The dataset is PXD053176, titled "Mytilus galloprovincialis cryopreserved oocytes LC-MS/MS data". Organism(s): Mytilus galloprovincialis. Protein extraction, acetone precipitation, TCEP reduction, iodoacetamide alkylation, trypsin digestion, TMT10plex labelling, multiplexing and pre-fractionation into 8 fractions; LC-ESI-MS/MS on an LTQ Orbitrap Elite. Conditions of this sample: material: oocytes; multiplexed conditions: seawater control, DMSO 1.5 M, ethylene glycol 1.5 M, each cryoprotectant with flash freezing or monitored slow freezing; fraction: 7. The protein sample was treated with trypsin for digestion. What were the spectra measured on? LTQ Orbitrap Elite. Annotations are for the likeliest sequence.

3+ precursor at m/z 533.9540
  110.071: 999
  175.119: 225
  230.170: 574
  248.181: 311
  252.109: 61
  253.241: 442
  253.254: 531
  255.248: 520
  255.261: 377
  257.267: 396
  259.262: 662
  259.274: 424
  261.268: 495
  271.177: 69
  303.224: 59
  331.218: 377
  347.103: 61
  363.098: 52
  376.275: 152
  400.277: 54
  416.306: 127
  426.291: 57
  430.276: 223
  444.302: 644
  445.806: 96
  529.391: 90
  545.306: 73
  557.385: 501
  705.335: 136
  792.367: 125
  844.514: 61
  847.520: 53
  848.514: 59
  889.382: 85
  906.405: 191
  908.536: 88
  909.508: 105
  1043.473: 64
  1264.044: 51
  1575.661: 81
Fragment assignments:
175.12	y1+
430.28	y4+
545.31	y5+
705.34	y6+
792.37	y7+
906.41	y8+
1043.47	y9+
331.22	b1+
444.30	b2+
557.39	b3+
271.18	y2-NH3+
889.38	y8-NH3+
426.29	b2-H2O+
303.22	a1+
416.31	a2+
529.39	a3+
252.11	internal HN
347.10	internal C(+57.02)DA
363.10	internal SC(+57.02)D
110.07	Imm-H
230.17	whole tag
Likeliest peptide: (+229.16)-TIIHNSC(+57.02)DAALR
Match confidence: high
Next best: n/a
Molecular formula: C64[13C]4H115N20[15N]O21S
Calculated monoisotopic mass: 1598.8402 Da
Precursor mass error: +0.0 ppm
Intensity explained: 49%
Taxon: Mytilus galloprovincialis
Neutral mass: 1598.840 Da